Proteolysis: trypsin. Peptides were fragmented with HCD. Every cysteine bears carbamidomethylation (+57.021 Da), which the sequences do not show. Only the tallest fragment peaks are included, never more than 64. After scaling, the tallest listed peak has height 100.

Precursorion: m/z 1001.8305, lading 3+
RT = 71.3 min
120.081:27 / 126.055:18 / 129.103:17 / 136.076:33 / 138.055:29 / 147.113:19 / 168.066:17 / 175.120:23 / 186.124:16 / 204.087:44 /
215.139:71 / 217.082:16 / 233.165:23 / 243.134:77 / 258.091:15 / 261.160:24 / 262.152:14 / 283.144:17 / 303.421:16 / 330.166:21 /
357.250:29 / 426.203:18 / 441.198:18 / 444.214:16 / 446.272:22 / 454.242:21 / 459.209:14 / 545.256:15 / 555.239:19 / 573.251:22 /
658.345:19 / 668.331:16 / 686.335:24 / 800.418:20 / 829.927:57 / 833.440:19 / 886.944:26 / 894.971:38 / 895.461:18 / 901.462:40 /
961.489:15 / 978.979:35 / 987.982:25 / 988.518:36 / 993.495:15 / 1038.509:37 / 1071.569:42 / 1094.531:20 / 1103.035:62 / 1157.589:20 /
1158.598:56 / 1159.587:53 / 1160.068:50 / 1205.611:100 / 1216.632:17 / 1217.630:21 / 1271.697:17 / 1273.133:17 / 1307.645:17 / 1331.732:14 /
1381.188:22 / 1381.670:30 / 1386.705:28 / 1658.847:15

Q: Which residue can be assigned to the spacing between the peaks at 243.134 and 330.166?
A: It works out to 87.032, which fits serine (S) (residue mass 87.032).

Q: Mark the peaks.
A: 175.120 [y1+ +R], 262.152 [y2+ +S], 446.272 [y4+ +AL], 833.440 [y8+], 961.489 [y9+ +Q], 1205.611 [y11+ +PF], 1658.847 [y15+], 829.927 [y15++], 886.944 [y16++ +N], 987.982 [y17++ +W[Oxidation]], 1038.509 [y18++ +T], 1103.035 [y19++ +E], 1273.133 [y23++], 1381.188 [y25++ +SE], 243.134 [b2+ +IE], 330.166 [b3+ +S], 459.209 [b4+ +E], 573.251 [b6+ +GG], 686.335 [b7+ +L], 658.345 [y12-H2O++], 978.979 [y17-H2O++], 441.198 [b4-H2O+], 555.239 [b6-H2O+], 668.331 [b7-H2O+], 215.139 [a2+], 545.256 [a6+], 217.082 [internal-ES], 454.242 [internal-PNNK], 120.081 [Imm-F]

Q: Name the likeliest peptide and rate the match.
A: IESEGGLIETW[Oxidation]NPNNKPFQCAGVALSR
Assignment confidence: 90%
Runners-up: nothing close

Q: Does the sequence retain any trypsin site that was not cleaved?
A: Missed sites: 0.

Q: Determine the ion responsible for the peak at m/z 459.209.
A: The ion b4+ gives the peak at m/z 459.209; it corresponds to the first 4 residues (IESE), charge 1+.